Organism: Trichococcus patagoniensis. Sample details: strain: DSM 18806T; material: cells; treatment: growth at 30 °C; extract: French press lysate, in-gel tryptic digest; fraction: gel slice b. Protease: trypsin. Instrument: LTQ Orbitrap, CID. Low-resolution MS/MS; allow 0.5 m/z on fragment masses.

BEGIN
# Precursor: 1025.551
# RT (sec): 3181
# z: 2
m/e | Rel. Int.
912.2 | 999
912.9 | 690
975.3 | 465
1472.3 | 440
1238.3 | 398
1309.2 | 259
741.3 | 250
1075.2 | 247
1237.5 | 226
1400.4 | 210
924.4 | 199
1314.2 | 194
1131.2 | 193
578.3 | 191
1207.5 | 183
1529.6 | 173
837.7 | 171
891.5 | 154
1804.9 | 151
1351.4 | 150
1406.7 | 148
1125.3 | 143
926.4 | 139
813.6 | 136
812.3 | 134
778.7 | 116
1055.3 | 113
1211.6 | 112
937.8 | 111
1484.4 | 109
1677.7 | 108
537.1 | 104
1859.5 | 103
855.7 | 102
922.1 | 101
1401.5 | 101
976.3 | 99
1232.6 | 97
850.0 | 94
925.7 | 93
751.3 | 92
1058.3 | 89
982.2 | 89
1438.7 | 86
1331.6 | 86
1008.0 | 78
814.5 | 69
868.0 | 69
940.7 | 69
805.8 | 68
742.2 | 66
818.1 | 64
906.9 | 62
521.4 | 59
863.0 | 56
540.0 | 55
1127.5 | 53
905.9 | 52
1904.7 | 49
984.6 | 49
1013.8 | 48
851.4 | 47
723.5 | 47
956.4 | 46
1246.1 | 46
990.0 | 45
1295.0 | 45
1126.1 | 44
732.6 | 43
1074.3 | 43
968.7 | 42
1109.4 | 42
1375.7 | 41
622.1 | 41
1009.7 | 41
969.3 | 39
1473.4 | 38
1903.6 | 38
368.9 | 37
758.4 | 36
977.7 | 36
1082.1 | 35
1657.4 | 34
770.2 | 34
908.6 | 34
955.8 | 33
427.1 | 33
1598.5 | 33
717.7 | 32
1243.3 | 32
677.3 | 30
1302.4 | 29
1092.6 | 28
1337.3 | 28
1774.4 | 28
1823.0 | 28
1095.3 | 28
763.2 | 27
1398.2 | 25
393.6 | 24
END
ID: LIPQVVYYVYAYGQM(ox)VK (prob. 90%)
Modifications: oxidation on M15; Formula: C99H148N20O25S; Explained intensity: 35%; Cleavages seen: 11 of 16; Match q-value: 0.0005; Protein: Threonine synthase (C8U37_11926, A0A2T5IDU3); Residues: 233-249; Species: Trichococcus patagoniensis; Neutral mass: 2049.087 Da
Fragment annotation: 578.3 [y5], 622.1 [a6], 741.3 [y6], 742.2 [y6 isotope], 812.3 [y7], 813.6 [b7], 814.5 [b7 isotope], 912.2 [y15(2+)], 975.3 [y8], 1058.3 [b9-NH3], 1074.3 [y9], 1237.5 [y10], 1238.3 [b10], 1400.4 [y11], 1401.5 [y11 isotope], 1529.6 [b13], 1804.9 [b15], 1903.6 [b16], 1904.7 [b16 isotope]